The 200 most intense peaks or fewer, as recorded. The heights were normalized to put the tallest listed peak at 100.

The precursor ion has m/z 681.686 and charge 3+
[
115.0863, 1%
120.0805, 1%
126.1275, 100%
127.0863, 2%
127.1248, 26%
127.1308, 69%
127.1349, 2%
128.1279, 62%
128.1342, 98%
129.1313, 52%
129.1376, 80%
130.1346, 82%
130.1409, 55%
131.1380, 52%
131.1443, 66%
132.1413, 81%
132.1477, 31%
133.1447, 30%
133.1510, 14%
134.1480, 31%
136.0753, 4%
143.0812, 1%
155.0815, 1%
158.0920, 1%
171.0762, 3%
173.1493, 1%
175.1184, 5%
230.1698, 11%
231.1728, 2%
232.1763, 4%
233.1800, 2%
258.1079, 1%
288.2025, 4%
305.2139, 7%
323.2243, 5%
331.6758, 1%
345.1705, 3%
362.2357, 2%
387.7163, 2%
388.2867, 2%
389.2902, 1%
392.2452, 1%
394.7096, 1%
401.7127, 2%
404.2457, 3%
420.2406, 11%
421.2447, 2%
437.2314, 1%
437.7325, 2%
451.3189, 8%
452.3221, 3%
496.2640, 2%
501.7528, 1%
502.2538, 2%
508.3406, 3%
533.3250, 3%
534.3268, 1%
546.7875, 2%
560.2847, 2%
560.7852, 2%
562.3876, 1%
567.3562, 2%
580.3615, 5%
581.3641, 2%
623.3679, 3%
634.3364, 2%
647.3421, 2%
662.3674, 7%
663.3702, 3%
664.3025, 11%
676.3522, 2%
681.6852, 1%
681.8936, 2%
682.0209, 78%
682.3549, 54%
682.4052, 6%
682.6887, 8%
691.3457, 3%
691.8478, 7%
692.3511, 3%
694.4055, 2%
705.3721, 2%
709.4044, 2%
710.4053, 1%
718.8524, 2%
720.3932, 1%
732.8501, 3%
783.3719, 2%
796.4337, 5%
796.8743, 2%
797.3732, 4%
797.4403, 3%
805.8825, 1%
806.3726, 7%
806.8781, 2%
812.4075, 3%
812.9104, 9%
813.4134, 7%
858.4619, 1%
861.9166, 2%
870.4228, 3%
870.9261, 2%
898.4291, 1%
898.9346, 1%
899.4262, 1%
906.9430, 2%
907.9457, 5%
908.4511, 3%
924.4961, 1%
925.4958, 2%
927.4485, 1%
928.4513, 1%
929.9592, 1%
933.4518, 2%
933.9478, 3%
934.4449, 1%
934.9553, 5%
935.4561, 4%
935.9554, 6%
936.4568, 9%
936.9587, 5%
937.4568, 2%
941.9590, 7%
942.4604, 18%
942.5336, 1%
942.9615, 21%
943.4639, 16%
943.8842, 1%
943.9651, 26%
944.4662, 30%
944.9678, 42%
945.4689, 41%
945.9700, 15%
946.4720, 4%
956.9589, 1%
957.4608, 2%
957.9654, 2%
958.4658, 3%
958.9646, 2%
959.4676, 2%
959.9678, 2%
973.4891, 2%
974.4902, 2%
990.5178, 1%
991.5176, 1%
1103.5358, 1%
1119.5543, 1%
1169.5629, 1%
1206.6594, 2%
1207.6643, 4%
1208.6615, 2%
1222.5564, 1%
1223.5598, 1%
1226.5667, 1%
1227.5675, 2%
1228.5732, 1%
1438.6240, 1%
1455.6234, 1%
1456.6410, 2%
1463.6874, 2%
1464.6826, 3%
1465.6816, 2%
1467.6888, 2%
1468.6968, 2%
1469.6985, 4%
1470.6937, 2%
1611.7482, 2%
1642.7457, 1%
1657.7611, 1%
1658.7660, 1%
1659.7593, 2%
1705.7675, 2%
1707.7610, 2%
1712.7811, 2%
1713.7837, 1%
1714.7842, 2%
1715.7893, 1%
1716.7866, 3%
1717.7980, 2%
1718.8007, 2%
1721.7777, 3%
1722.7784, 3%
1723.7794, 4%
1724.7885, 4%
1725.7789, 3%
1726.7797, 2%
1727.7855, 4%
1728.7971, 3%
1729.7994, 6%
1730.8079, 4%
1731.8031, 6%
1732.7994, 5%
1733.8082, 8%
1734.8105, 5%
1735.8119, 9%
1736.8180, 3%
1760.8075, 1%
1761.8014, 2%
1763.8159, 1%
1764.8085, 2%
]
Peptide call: [TMTpro]-DLQ[Deamidated]GRDEQSEEK[TMTpro] (prob. 90%)
Formula: C72[13C]14H141N19[15N]4O33 | Backbone bonds with an ion: 9 of 11 | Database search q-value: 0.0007 | Protein match: Myosin-9 (MYH9, P35579) | Residues the ladder does not order: G4-D6
Identified fragments:
reporter 126.1275
reporter 127.1248
reporter 127.1308
reporter 127.1349
reporter 128.1279
reporter 128.1342
reporter 129.1313
reporter 129.1376
reporter 130.1346
reporter 130.1409
reporter 131.1380
reporter 131.1443
reporter 132.1413
reporter 132.1477
reporter 133.1447
reporter 133.1510
reporter 134.1480
whole tag 305.2139
a1 392.2452
b1 420.2406
b1+i 421.2447
y1 451.3189
y1+i 452.3221
b2 533.3250
b2+i 534.3268
b7(2+) 560.2847
b7(2+)+i 560.7852
y2 580.3615
y2+i 581.3641
b3 662.3674
b3+i 663.3702
parent(3+) 681.6852
y9(2+) 691.3457
y3 709.4044
y3+i 710.4053
y4 796.4337
b11(2+) 796.8743
y4+i 797.4403
y11(2+) 812.4075
b5-17 858.4619
y5 924.4961
b6-17 973.4891
b6-17+i 974.4902
b6 990.5178
b6+i 991.5176
b7 1119.5543
b10 1463.6874
b10+i 1464.6826
b10+2i 1465.6816

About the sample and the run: Sample organism: Homo sapiens. Enzyme used for proteolysis: trypsin. These are HCD spectra acquired on Orbitrap Exploris 480.